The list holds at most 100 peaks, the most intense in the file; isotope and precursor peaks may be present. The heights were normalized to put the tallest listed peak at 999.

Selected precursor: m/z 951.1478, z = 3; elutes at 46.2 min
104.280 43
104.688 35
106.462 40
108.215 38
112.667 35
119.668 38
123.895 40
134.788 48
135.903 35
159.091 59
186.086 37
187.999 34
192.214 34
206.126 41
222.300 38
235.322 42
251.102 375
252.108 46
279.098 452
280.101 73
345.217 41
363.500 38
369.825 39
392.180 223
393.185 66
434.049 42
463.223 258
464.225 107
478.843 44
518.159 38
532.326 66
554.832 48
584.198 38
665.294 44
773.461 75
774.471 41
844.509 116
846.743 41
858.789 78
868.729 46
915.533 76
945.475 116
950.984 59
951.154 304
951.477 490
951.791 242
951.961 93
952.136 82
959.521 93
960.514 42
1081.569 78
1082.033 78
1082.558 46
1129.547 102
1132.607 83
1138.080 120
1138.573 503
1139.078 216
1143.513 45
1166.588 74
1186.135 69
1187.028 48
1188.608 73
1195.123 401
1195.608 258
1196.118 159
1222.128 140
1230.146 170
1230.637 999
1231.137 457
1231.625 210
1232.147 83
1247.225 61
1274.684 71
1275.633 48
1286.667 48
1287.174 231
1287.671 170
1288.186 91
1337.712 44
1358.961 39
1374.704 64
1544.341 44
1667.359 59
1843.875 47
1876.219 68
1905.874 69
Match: DYIALNEDLRSWTAADTAAQ(deam)ITQRK
Assignment confidence: 70%
Next best: DYIALN(deam)EDLRSWTAADTAAQITQRK (confidence 10%); DYIALNEDLRSWTAADTAAQITQ(deam)RK (confidence 5%)
The doubt is over which residue is modified.
Observed mass: 2850.422 Da
Fragment assignments (best match): 159.091: Imm-W; 251.102: a2; 252.108: a2 isotope; 279.098: b2; 280.101: b2 isotope; 392.180: b3; 393.185: b3 isotope; 463.223: b4; 464.225: b4 isotope; 532.326: y4; 945.475: precursor-NH3+++; 951.154: precursor+++; 959.521: y17++; 1081.569: y19++; 1132.607: y10; 1138.573: y20++; 1139.078: y20++ isotope; 1186.135: y21-H2O++; 1195.123: y21++; 1222.128: y22-NH3++; 1230.637: y22++; 1231.137: y22++ isotope; 1274.684: y12; 1287.174: y23++; 1287.671: y23++ isotope

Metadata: The material is from Homo sapiens. The sample was digested using trypsin. Dissociation method: HCD.